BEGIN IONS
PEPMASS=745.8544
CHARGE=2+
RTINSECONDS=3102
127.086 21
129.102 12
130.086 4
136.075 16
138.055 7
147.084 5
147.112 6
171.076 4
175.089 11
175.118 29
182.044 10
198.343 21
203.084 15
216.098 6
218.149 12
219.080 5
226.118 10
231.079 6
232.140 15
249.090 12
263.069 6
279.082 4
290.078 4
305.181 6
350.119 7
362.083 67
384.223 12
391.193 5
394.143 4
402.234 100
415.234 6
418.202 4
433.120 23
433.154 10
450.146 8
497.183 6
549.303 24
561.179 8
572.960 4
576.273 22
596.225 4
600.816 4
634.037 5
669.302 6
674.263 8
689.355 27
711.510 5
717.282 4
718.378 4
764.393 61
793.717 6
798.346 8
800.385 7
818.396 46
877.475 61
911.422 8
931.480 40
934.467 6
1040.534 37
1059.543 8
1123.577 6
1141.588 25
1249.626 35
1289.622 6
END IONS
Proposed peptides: {"AMM(+15.99)TYLSQFPSAK": "90%", "AM(+15.99)MTYLSQFPSAK": "5%"}
Elemental formula: C66H103N15O20S2; Theoretical neutral mass: 1489.6945 Da; Precursor mass error: -0.2 ppm; Share of listed intensity explained: 46%; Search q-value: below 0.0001; Precursor neutral mass: 1489.694 Da; Residues the ladder does not order: A1-M2, S7-Q8
Peak labels for the first candidate:
402.234	y4
877.475	y8
764.393	y7
1040.534	y9
1141.588	y10
549.303	y5
136.075	immonium Y
203.084	b2
129.102	y1-H2O
249.090	internal-M(+15.99)T
384.223	y4-H2O
218.149	y2
175.089	a2
433.154	b4-H2O
350.119	b3
216.098	internal-SQ
147.112	y1
1123.577	y10-H2O
305.181	y3
231.079	internal-M(+15.99)T-H2O
596.225	b5-H2O
130.086	y1-NH3
279.082	internal-MM(+15.99)

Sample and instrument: The sample was sourced from Schistosoma mansoni. Conditions of this sample: material: esophageal fragment of adult worm; time: adult, 45 days after mouse infection. The proteins had been digested by trypsin. Spectra were acquired on Q Exactive HF.